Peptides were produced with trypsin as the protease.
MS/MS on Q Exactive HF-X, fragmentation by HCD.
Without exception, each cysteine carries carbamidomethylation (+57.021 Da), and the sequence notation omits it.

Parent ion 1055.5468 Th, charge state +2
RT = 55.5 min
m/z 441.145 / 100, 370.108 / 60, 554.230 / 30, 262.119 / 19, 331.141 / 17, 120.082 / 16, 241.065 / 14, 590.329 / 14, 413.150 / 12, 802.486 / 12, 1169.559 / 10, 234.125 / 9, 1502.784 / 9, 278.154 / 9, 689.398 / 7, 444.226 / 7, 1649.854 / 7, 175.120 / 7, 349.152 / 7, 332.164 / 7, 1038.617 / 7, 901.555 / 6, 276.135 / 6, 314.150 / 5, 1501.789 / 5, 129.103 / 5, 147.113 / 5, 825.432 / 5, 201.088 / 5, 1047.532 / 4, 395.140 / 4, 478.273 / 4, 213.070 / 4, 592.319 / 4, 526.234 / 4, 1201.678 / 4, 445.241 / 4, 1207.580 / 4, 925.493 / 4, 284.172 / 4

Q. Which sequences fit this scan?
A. NFSLFGNEYHVLVSSLQR
Probability: 0.99

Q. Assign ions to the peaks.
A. 175.120 -> y1 | 590.329 -> y5 | 689.398 -> y6 | 802.486 -> y7 | 901.555 -> y8 | 1038.617 -> y9 | 1201.678 -> y10 | 1501.789 -> y13 | 262.119 -> b2 | 349.152 -> b3 | 331.141 -> b3-18 | 444.226 -> b4-18 | 234.125 -> a2 | 120.082 -> F immonium | 1502.784 -> y13 13C

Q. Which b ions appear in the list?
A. b2 and b3.

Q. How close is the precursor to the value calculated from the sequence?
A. theoretical_mz=1055.5394; error=+7.0 ppm.

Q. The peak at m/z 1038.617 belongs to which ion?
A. The peak at m/z 1038.617 is assigned to y9, which represents the last 9 residues (HVLVSSLQR), charge 1+.